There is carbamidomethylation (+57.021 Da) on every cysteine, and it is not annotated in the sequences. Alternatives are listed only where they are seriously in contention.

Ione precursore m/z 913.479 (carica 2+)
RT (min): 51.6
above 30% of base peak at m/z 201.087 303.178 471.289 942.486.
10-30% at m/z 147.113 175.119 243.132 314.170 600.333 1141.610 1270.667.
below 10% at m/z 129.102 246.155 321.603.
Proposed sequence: EALLEEAKGVADEPNIK [confident]
PTMs: none | Monoisotopic mass: 1824.9469 Da | Explained intensity: 61% | Observed mass: 1824.943 Da
Assigned peaks: 147.11 [y1], 471.29 [y4], 600.33 [y5], 942.49 [y9], 1141.61 [y11], 1270.67 [y12], 201.09 [b2], 314.17 [b3], 129.10 [y1-18], 243.13 [int. LE]

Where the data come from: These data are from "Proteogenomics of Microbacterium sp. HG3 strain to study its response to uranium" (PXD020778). Taxon: Microbacterium sp. Sample conditions: strain: HG3. The digesting enzyme was trypsin. Instrument for these spectra: Q Exactive HF.